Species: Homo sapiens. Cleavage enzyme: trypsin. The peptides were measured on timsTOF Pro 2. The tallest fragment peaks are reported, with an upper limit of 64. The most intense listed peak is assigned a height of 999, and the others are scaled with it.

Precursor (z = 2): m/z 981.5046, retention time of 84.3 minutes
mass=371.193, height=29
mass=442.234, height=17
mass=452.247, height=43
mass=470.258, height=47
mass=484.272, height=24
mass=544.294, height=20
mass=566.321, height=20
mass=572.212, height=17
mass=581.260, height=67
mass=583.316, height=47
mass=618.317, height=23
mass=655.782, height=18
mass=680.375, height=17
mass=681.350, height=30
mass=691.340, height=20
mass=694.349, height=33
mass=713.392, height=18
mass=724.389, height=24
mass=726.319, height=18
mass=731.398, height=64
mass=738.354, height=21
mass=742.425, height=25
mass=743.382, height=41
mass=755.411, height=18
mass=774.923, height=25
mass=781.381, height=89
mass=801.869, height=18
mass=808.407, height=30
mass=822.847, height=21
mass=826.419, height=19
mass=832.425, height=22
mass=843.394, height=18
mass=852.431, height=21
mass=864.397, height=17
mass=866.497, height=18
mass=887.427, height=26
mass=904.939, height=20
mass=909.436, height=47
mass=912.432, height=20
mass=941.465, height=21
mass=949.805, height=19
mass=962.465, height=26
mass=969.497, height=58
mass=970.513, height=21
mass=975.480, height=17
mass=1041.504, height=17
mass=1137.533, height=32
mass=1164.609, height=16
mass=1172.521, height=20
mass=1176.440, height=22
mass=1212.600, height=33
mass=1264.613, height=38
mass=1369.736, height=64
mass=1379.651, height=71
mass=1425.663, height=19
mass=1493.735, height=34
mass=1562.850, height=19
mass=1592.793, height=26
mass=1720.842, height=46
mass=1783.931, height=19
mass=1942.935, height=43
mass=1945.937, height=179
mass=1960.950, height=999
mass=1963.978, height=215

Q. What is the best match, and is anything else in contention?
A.
  ELQVLDGANIQSIM[+15.9949]ASEK (90%)

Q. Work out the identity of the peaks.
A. 581.26 -> y5, 694.35 -> y6, 781.38 -> y7, 909.44 -> y8, 1264.61 -> y12, 1379.65 -> y13, 371.19 -> b3, 470.26 -> b4, 826.42 -> b8, 452.25 -> b4-H2O, 566.32 -> b5-NH3, 681.35 -> b6-NH3, 738.35 -> b7-NH3, 808.41 -> b8-H2O, 1164.61 -> b11-NH3

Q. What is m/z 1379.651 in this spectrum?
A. The ion y13 gives the peak at m/z 1379.651; it corresponds to the last 13 residues (DGANIQSIMASEK), charge 1+.

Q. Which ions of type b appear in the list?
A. b3, b4 and b8.